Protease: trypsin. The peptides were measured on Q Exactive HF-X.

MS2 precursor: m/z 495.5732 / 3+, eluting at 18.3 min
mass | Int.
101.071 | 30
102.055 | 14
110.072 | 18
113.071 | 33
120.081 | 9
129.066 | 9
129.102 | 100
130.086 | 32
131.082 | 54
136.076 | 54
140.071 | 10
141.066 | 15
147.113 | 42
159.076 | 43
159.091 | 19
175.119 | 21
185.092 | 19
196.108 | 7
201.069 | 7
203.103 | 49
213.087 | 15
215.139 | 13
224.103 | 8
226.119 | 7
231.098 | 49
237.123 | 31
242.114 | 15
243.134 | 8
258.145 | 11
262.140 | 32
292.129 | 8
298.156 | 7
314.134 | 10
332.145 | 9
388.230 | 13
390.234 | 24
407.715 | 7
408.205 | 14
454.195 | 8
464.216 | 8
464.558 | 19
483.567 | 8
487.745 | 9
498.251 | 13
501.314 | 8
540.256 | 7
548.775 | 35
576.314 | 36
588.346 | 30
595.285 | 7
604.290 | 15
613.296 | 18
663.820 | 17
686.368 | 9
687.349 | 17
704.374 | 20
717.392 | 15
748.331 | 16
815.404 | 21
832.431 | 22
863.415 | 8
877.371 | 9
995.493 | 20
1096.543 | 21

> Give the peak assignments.
147.113 y1 +K | 262.140 y2 +D | 390.234 y3 +K | 576.314 y4 +W | 704.374 y5 +Q | 832.431 y6 +Q | 995.493 y7 +Y | 498.251 y7++ | 1096.543 y8 +T | 548.775 y8++ | 613.296 y9++ +E | 663.820 y10++ +T | 159.076 b2 +GT | 129.102 y1-H2O | 130.086 y1-NH3 | 686.368 y5-H2O | 687.349 y5-NH3 | 815.404 y6-NH3 | 407.715 y6-H2O++ | 408.205 y6-NH3++ | 540.256 y8-NH3++ | 604.290 y9-H2O++ | 141.066 b2-H2O | 242.114 b3-H2O | 131.082 a2 | 185.092 internal TT-H2O | 203.103 internal TT | 213.087 internal TE-H2O | 231.098 internal TE | 292.129 internal YQ | 314.134 internal TTE-H2O | 332.145 internal TTE | 101.071 imm(Q) | 102.055 imm(E) | 136.076 imm(Y) | 159.091 imm(W)

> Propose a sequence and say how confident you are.
GTTETYQQWKDK
P(correct): 99%
Other candidates: none in contention

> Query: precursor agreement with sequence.
m/z calculated: 495.5721. Resulting error: +2.3 ppm.

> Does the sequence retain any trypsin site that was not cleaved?
It contains 1, located after K10.